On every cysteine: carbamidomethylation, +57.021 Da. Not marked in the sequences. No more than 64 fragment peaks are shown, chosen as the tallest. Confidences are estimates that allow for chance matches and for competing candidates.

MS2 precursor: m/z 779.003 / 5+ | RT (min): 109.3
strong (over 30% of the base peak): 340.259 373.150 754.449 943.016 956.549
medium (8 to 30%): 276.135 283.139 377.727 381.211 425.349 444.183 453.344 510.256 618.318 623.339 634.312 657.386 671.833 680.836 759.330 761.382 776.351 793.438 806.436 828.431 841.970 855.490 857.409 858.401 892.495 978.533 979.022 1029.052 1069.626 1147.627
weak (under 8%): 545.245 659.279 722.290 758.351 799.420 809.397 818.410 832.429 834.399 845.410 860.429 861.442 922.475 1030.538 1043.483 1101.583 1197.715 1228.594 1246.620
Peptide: QFNATDVVKLEDFQAQTATTADGIEKLTTPPSNVLK
Posterior probability: 90%
Mods: none
Elemental formula: C171H276N44O59
Calculated mass: 3889.9949 Da
Matched intensity: 65%
Backbone bonds with an ion: 17 of 35
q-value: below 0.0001
Source protein: Phosphoglucomutase (IGS65_002860, A0AAX1K4R5)
Location: 486-521
Residues whose order the peaks leave open: Q1-F2, N3-V7, V8-E11, F13-Q14, A15-Q16, D22-E25, P31-K36
Matched peaks: 276.14 (b2), 373.15 (b3-17), 377.73 (y7^2), 444.18 (b4-17), 545.25 (b5-17), 623.34 (b11^2), 657.39 (y6), 659.28 (b6-18), 671.83 (b12-18^2), 680.84 (b12^2), 754.45 (y7), 758.35 (b7-18), 759.33 (b7-17), 776.35 (b7), 806.44 (y15^2), 809.40 (b14-18^2), 818.41 (b14^2), 841.97 (y16^2), 845.41 (b15-17^2), 855.49 (y8), 857.41 (b8-18), 858.40 (b8-17), 892.50 (y17^2), 943.02 (y18^2), 956.55 (y9), 978.53 (y19^2), 1029.05 (y20^2), 1069.63 (y10), 1197.72 (y11)
Probable second peptide in the scan: LLLIIGPCSSDNEEAVLEYAK (3+, m/z 778.74): 340.26 (b3), 381.21 (y3), 453.34 (b4), 510.26 (y4)

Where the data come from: Sample organism: Streptococcus mutans serotype C. The sample: material: cytoplasmic membrane; medium: Terleckyj defined medium; genotype: srtA deletion. Proteolysis: trypsin. The data come from Q Exactive HF.